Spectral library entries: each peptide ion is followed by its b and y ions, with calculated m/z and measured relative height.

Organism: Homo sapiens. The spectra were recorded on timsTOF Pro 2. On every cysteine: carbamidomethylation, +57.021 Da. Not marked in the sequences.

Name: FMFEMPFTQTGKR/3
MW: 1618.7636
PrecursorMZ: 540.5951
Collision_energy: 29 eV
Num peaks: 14
279.116 12 b2
426.185 78 b3
461.283 29 y4
467.759 27 y8^2
533.279 100 y9^2
589.342 66 y5
597.800 48 y10^2
671.335 29 y11^2
690.389 61 y6
783.320 65 b6
837.458 13 y7
934.510 48 y8
1065.551 39 y9
1194.594 26 y10

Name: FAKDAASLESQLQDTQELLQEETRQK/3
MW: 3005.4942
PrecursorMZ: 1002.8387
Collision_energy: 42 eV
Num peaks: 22
462.235 59 b4
532.320 37 y4
533.272 67 b5
604.309 14 b6
701.370 39 y11^2
751.894 40 y12^2
790.405 16 y6
803.391 39 b15^2
873.437 66 y14^2
933.468 81 b9
1031.548 30 y8
1037.524 33 y17^2
1102.046 74 y18^2
1144.632 61 y9
1158.588 60 y19^2
1202.104 84 y20^2
1237.622 100 y21^2
1273.141 30 y22^2
1273.675 80 y10
1288.622 36 b23^2
1330.654 80 y23^2
1605.776 34 b15

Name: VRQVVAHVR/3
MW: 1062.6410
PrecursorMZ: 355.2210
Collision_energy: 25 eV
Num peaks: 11
256.177 67 b2
274.187 33 y2
291.180 41 y5^2
384.235 100 b3
411.246 61 y3
482.283 94 y4
483.304 83 b4
581.352 8 y5
582.372 46 b5
653.409 28 b6
680.420 58 y6

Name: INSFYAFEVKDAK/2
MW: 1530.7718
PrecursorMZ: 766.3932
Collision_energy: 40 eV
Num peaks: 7
461.272 53 y4
689.383 100 y6
836.451 38 y7
907.488 45 y8
1070.552 100 y9
1217.620 55 y10
1304.652 43 y11